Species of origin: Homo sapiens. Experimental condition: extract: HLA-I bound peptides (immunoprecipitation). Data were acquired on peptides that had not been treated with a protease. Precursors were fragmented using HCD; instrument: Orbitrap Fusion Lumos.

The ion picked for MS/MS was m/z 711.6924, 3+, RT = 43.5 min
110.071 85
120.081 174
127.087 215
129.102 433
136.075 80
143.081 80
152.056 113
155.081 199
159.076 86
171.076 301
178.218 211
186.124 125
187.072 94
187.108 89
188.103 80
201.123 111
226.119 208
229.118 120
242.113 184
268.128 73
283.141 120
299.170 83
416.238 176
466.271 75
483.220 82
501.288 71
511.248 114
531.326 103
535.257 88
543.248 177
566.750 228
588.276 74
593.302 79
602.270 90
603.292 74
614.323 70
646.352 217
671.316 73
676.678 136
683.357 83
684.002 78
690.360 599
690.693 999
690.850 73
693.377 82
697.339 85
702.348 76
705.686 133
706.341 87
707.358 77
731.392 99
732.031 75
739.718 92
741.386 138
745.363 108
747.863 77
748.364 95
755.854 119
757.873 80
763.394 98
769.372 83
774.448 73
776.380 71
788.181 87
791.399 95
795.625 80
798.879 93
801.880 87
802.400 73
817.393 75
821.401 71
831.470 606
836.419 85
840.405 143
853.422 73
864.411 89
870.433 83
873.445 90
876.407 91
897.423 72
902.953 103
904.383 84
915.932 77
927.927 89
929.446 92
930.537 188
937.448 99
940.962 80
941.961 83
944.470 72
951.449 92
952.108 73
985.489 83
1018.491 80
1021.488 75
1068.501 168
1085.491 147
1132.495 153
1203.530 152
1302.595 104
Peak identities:
m/z 531.33: y5
m/z 646.35: y6
m/z 774.45: y7
m/z 831.47: y8
m/z 416.24: y8^2
m/z 930.54: y9
m/z 501.29: y10^2
m/z 229.12: b2
m/z 741.39: b7
m/z 870.43: b8
m/z 1132.50: b10
m/z 566.75: b10^2
m/z 1203.53: b11
m/z 602.27: b11^2
m/z 1302.60: b12
m/z 801.88: b15^2
m/z 944.47: y18-17^2
m/z 268.13: b3-18
m/z 1068.50: b10-64
m/z 671.32: b13-18^2
m/z 201.12: a2
m/z 690.36: parent-64^3
m/z 705.69: parent-18^3
m/z 690.69: parent-64^3 M+1
Proposed peptide: VEGAREVEM(ox)DAVGKDGRVIS - 0.90
Calculated mass: 2132.0532 Da
Bonds covered: 9 of 19
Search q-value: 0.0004
From protein: Carbamoyl-phosphate synthase [ammonia], mitochondrial (CPS1, P31327)
Position in protein: 1170-1189
Taxon: Homo sapiens